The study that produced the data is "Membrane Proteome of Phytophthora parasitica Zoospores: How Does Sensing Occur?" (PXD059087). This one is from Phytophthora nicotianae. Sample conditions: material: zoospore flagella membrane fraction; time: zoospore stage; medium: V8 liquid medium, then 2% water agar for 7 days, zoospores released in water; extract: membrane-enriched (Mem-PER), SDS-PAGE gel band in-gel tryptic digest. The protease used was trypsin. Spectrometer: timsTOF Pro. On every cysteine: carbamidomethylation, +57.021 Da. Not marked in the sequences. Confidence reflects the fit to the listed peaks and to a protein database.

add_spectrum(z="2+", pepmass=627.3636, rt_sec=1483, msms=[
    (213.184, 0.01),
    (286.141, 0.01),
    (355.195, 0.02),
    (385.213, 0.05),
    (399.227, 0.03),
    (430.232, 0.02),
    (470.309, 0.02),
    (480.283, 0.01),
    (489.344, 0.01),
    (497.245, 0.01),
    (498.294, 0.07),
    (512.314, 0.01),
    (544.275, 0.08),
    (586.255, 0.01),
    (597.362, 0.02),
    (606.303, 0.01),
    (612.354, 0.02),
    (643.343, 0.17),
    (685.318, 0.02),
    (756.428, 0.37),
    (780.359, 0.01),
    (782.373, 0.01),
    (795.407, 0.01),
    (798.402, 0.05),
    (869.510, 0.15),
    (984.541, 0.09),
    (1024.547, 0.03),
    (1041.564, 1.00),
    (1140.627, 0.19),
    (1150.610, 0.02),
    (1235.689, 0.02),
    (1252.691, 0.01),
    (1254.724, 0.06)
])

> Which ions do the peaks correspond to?
430.232 y4; 544.275 y5 +N; 643.343 y6 +V; 756.428 y7 +I; 869.510 y8 +I; 984.541 y9 +D; 1041.564 y10 +G; 1140.627 y11 +V; 385.213 b4; 498.294 b5 +I; 355.195 y3-18; 480.283 b5-18; 286.141 int GDI; 399.227 int GDII

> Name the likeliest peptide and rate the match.
IVGDIIVNGEPK (0.99)

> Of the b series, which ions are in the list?
b4 and b5.